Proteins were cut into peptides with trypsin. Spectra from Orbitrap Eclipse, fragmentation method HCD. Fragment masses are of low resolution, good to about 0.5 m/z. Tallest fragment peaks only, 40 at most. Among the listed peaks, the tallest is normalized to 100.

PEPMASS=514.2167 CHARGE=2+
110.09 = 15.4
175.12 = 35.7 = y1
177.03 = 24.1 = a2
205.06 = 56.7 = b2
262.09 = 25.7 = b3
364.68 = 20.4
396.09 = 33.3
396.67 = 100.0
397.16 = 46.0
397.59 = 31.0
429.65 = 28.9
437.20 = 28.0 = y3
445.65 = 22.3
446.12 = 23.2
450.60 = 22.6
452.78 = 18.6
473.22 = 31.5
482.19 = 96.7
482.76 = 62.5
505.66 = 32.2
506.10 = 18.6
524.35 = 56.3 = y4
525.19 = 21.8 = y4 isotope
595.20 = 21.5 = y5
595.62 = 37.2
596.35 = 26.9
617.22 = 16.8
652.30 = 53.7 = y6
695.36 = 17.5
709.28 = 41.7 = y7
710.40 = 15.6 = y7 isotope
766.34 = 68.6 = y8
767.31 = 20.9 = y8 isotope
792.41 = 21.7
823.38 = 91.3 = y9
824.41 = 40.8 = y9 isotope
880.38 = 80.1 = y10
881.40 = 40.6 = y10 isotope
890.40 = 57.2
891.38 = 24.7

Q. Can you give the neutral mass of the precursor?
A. 1026.419 Da, from (m/z − 1.00728) × 2.

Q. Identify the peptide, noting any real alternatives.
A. M[Oxidation]GGGGGASFDR (0.99)

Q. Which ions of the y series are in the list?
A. y1, y3, y4, y5, y6, y7, y8, y9 and y10.

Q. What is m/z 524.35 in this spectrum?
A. Ion: y4. m/z: 524.35. Corresponds to the last 4 residues (SFDR), charge 1+.

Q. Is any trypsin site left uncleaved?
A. Zero.